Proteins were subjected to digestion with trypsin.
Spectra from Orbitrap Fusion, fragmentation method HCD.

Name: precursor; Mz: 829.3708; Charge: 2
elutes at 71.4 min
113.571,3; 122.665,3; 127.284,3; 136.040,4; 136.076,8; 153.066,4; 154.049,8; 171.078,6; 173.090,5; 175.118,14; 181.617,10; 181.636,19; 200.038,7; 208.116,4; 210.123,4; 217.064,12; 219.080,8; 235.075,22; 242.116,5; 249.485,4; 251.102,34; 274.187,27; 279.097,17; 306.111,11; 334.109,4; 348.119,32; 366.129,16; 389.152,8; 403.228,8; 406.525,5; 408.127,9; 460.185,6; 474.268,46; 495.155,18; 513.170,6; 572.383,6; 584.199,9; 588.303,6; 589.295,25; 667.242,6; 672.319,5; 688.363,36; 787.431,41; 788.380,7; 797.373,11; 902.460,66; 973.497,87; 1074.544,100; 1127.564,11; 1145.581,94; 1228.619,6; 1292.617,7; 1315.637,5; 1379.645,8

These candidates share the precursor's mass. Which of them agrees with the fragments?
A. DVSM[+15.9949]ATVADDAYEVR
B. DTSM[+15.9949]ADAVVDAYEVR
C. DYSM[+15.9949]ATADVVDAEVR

C

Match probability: 99%
Peaks accounted for: 136.076: imm Y, 173.090: int AT, 175.118: y1, 217.064: int SM[+15.9949]-H2O, 219.080: int M[+15.9949]A, 235.075: int SM[+15.9949], 251.102: a2, 274.187: y2, 279.097: b2, 306.111: int SM[+15.9949]A, 348.119: b3-H2O, 366.129: b3, 403.228: y3, 474.268: y4, 495.155: b4-H2O, 513.170: b4, 584.199: b5, 589.295: y5, 667.242: b6-H2O, 688.363: y6, 787.431: y7, 797.373: parent-CH4SO^2+, 902.460: y8, 973.497: y9, 1074.544: y10, 1127.564: y11-H2O, 1145.581: y11, 1228.619: y12-CH4SO, 1292.617: y12, 1379.645: y13